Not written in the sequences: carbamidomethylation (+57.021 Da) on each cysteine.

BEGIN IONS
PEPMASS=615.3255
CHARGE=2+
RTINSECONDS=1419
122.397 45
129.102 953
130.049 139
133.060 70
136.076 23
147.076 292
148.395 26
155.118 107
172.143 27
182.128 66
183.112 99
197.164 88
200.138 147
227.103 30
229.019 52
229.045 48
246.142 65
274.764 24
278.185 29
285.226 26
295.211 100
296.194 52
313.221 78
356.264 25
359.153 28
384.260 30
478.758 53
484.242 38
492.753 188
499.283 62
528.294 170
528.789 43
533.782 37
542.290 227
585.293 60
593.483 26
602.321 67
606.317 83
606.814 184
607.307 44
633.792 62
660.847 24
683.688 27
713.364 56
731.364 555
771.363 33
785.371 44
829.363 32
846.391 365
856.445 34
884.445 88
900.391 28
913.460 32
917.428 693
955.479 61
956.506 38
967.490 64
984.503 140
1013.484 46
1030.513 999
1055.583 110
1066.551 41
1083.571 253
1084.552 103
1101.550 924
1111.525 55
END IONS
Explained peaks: y1 +Q = 147.076 | y2 +V = 246.142 | y5 +REA = 602.321 | y6 +E = 731.364 | y7 +D = 846.391 | y8 +A = 917.428 | y9 +L = 1030.513 | y10 +A = 1101.550 | b2 +KA = 200.138 | b3 +L = 313.221 | b4 +A = 384.260 | b5 +D = 499.283 | b8 +ERE = 913.460 | b9 +A = 984.503 | b9 2+ = 492.753 | b10 +V = 1083.571 | b10 2+ = 542.290 | y1-NH3 = 130.049 | y5-NH3 = 585.293 | y6-H2O = 713.364 | y7-NH3 = 829.363 | y8-NH3 = 900.391 | y9-NH3 = 1013.484 | b2-H2O = 182.128 | b2-NH3 = 183.112 | b3-H2O = 295.211 | b3-NH3 = 296.194 | b9-NH3 = 967.490 | b9-NH3 2+ = 484.242 | b10-NH3 = 1066.551 | b10-NH3 2+ = 533.782 | a2 = 172.143 | a3 = 285.226 | a4 = 356.264 | a9 = 956.506 | a10 = 1055.583 | p-H2O 2+ = 606.317 | p-NH3 2+ = 606.814
Best match: KALADEREAVQ
Posterior probability: 99%
Modified residues: none
Molecular formula: C51H88N16O19
Error: -3.8 ppm
Explained intensity: 73%
Observed mass: 1228.636 Da
Stretches of unproven order: R7-E8

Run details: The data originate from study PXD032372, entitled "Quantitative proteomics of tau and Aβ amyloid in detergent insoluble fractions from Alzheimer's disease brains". Sample from Homo sapiens. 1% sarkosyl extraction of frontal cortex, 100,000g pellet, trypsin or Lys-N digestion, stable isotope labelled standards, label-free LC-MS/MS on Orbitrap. The sample: material: frontal cortex; clinical group: Alzheimer's disease. The sample was digested using Lys-N. Spectra were acquired by HCD fragmentation; the instrument was Orbitrap Eclipse.